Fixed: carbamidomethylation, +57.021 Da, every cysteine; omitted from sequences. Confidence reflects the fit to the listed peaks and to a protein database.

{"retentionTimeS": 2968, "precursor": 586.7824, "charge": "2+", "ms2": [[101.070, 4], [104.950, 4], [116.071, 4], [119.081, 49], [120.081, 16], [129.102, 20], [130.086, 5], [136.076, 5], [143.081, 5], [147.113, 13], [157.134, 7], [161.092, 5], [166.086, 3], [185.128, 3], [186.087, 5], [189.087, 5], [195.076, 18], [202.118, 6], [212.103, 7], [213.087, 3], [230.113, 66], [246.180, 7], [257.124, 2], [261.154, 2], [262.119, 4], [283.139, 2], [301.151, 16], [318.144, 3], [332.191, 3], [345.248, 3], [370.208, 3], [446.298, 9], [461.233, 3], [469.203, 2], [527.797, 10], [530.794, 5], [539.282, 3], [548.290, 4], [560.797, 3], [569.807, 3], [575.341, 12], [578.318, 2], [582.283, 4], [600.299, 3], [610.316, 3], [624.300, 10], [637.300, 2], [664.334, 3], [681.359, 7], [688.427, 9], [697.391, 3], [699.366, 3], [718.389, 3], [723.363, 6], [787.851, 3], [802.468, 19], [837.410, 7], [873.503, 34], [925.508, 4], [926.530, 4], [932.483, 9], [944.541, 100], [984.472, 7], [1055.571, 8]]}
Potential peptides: {"STFNVYEANK": "90%"}
Matched intensity: 18%; Bond coverage: 8 of 9; Order not fixed by the main ion series: S1-T2
Fragment annotation:
120.081  imm(F)
129.102  y1-H2O
130.086  y1-NH3
136.076  imm(Y)
147.113  y1
161.092  a2
189.087  b2
261.154  y2
318.144  b3-H2O
332.191  y3
461.233  y4
624.300  y5
723.363  y6
837.410  y7
984.472  y8
Likely also present: TQAANIETVVK, 2+, precursor 587.33. Ions: b2 230.113, y2 246.180, b3 301.151, y3 345.248, y5 575.341, y7 802.468, y8 873.503, y9 944.541

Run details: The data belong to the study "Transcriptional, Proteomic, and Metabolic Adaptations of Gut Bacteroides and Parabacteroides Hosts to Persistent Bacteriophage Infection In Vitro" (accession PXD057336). The peptides result from digestion with trypsin. The instrument in this experiment was Orbitrap Exploris 480; ions were fragmented by HCD.